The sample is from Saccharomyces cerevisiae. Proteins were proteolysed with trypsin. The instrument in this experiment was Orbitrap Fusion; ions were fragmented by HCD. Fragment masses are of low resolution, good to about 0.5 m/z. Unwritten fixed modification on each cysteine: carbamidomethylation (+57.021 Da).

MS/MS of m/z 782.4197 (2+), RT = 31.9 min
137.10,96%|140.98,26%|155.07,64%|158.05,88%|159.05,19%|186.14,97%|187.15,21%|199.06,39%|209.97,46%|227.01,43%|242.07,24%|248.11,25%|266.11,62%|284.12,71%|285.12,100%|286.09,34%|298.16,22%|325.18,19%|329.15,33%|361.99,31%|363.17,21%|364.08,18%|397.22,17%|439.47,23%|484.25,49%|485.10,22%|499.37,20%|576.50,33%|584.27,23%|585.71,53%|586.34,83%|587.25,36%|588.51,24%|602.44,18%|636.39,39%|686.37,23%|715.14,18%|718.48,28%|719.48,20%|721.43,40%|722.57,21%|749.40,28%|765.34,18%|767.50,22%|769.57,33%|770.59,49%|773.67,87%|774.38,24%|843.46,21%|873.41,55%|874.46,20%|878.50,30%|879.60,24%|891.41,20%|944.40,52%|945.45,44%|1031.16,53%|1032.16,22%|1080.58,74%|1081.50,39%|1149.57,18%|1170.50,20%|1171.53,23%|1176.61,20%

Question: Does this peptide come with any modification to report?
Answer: Yes. The peptide carries the following: a heavy SILAC label on R1 and a heavy SILAC label on K14.

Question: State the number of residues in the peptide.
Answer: Its length is 14 residues.

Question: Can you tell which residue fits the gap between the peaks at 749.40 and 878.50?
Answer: It works out to 129.10, which fits glutamate (E) (residue mass 129.04).

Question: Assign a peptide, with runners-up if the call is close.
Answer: R[Label:13C(6)15N(4)]ATSPLLESDSIEK[Label:13C(6)15N(2)] (99%)

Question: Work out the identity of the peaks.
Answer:
- 137.10: y1-H2O
- 773.67: p-H2O 2+
- 1080.58: b10
- 284.12: y2
- 155.07: y1
- 484.25: y4
- 636.39: b6
- 1081.50: b10 isotope
- 878.50: b8
- 749.40: b7
- 584.27: b11 2+
- 686.37: y6
- 1149.57: b11-H2O
- 397.22: y3